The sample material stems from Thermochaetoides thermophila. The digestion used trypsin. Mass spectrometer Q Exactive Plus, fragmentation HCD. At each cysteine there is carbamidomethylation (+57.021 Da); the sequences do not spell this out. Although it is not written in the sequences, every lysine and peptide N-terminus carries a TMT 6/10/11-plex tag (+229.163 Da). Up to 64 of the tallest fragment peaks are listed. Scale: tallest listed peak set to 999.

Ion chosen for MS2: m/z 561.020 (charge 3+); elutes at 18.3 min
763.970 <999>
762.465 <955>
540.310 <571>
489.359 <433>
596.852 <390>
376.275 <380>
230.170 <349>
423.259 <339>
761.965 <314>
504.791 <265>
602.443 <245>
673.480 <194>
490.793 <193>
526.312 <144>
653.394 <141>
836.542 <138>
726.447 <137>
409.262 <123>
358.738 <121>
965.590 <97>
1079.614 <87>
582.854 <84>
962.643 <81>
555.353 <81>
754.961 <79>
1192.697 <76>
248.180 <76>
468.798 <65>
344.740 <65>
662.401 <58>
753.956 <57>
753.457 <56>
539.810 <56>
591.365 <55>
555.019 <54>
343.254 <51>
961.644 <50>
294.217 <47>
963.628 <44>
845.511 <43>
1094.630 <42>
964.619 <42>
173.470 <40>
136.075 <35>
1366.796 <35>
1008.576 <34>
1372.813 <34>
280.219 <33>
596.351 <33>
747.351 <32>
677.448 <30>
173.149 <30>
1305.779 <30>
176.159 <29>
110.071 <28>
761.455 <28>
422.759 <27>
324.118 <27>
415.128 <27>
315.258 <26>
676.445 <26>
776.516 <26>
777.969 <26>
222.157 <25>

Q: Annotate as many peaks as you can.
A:
- 376.275: y1 +K
- 489.359: y2 +I
- 602.443: y3 +I
- 673.480: y4 +A
- 836.542: y5 +Y
- 965.590: y6 +E
- 1094.630: y7 +E
- 294.217: b1++ +K
- 358.738: b2++ +E
- 845.511: b3 +E
- 423.259: b3++
- 1008.576: b4 +Y
- 504.791: b4++
- 1079.614: b5 +A
- 540.310: b5++
- 1192.697: b6 +I
- 596.852: b6++
- 1305.779: b7 +I
- 653.394: b7++
- 555.019: p-H2O+++
- 136.075: imm(Y)
- 230.170: cleaved tag
- 555.353: p-H2O+++ iso1

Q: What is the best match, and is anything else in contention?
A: KEEYAIIK - very strong

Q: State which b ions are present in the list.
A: b1, b2, b3, b4, b5, b6 and b7.

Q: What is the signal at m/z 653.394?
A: m/z 653.394 corresponds to b7++, i.e. the first 7 residues (KEEYAII), charge 2+.

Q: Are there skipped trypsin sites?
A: Total missed: 1 (after K1).

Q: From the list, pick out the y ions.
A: y1, y2, y3, y4, y5, y6 and y7.